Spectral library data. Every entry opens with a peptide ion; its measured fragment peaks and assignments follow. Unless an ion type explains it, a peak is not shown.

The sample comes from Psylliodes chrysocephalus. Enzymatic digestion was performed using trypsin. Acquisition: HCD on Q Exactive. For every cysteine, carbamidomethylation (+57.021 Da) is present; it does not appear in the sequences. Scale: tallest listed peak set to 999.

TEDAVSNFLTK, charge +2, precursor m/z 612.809
-----
86.097 103 imm(L/I)
102.055 36 imm(E)
129.102 47 y(1)-H2O
130.086 38 y(1)-NH3
147.113 84 y(1)
187.071 88 int(DA)
203.102 999 a(2)
213.086 40 b(2)-H2O
231.097 719 b(2)
245.076 32 int(ED)
248.160 153 y(2)
286.139 37 int(DAV)
303.165 18 y(5)-NH3^2
316.112 27 int(EDA)
328.113 70 b(3)-H2O
346.124 395 b(3)
349.150 89 int(SNF)
361.243 71 y(3)
375.203 15 int(NFL)
389.165 46 a(4)
399.148 58 b(4)-H2O
417.161 212 b(4)
462.232 34 int(SNFL)
488.234 40 a(5)
498.218 32 b(5)-H2O
508.314 78 y(4)
516.226 16 b(5)
622.353 73 y(5)
709.387 512 y(6)
808.456 257 y(7)
879.492 192 y(8)
994.520 561 y(9)
-----
Certainty: 99%